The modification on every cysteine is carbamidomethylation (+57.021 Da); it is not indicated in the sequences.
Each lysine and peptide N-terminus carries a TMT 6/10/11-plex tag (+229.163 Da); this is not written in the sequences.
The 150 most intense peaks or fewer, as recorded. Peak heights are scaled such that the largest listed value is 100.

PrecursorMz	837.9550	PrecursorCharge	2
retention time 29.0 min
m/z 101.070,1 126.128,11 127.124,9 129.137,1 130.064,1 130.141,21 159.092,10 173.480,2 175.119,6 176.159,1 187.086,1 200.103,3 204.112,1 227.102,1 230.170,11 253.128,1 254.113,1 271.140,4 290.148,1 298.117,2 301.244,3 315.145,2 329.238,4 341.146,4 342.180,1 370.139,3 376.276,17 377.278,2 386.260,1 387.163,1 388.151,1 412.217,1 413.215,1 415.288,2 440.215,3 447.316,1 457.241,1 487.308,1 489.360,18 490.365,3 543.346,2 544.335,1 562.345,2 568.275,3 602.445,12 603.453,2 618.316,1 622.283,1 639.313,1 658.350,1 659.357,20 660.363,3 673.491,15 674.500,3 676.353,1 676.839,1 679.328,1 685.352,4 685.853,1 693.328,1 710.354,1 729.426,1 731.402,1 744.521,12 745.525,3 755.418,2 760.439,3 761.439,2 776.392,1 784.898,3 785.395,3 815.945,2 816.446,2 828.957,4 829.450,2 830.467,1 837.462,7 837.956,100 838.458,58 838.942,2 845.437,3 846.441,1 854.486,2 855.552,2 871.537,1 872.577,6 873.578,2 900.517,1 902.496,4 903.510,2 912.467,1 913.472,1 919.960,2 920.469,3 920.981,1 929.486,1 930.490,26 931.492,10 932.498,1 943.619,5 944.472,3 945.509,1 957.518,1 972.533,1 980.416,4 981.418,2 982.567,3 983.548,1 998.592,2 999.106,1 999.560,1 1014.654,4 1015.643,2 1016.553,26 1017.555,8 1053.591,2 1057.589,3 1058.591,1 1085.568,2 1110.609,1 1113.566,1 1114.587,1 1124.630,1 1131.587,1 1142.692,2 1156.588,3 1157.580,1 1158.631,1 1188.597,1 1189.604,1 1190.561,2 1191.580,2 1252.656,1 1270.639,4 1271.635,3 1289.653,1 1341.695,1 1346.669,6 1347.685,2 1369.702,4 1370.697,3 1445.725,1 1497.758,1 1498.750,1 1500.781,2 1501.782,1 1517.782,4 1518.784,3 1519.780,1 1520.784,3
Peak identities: 175.119: y1 +R, 290.148: y2 +D, 618.316: y5 +TLN, 731.402: y6 +I, 830.467: y7 +V, 1016.553: y8 +W, 1131.587: y9 +N[Deamidated], 1188.597: y10 +G, 1289.653: y11 +T, 1346.669: y12 +G, 329.238: b1 +V, 386.260: b2 +G, 487.308: b3 +T, 544.335: b4 +G, 659.357: b5 +N[Deamidated], 845.437: b6 +W, 1057.589: b8 +VI, 1158.631: b9 +T, 1500.781: b12 +LND, 387.163: y3-NH3, 1113.566: y9-H2O, 301.244: a1, 828.957: parent-H2O++, 837.956: parent++, 159.092: W immonium, 230.170: intact tag, 126.128: reporter, 127.124: reporter, 129.137: reporter, 130.141: reporter, 660.363: b5 isotope, 838.458: parent++ isotope, 846.441: b6 isotope, 1017.555: y8 isotope, 1058.591: b8 isotope, 1189.604: y10 isotope, 1501.782: b12 isotope
Candidate: VGTGN[Deamidated]WVITLNDR
Conf.: firm
Runners-up: nothing close
Formula: C71[13C]4H120N19[15N]O23
Share of listed intensity explained: 50%
Backbone bonds with an ion: 11 of 12
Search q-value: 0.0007
Order not shown by the fragments: L10-N11

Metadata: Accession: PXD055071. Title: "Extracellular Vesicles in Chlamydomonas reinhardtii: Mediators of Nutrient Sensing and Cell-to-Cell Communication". The sample originates from Chlamydomonas reinhardtii. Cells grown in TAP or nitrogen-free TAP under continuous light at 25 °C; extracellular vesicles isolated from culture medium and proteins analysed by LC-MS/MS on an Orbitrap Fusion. Experimental condition: material: extracellular vesicles from culture medium. Protease for the digest: trypsin. Which instrument and fragmentation? Orbitrap Fusion and HCD.